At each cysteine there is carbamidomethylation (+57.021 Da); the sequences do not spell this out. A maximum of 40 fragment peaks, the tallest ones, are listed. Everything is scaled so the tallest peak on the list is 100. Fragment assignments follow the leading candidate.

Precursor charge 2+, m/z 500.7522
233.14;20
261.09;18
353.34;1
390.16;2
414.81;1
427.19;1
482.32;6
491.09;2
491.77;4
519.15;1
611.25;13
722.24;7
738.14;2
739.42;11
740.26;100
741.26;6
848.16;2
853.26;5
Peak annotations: 482.32: y4, 611.25: y5, 740.26: y6, 853.26: y7, 261.09: b2, 390.16: b3, 519.15: b4, 848.16: b7, 722.24: y6-H2O, 233.14: a2, 491.77: prec-H2O++, 741.26: y6 iso1
Top hit: FLEEEAEK[+6.0201]
Estimated probability: 0.99
Error: +4.2 ppm
Explained intensity: 91%
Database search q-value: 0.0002
Source protein: Plectin (Plec, Q9QXS1)
Protein's organism: Mus musculus
Observed mass: 999.490 Da

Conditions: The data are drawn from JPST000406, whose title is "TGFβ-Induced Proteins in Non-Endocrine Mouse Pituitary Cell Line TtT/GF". Biological source: Mus musculus. The sample: strain: TtT/GF; material: cultured cells; silac mix: vehicle (light) and SB431542 TGFβ receptor I inhibitor (heavy); fraction: fraction 2. Cleaved with trypsin. Which instrument? LTQ Orbitrap. Fragment m/z values are accurate only to about 0.5.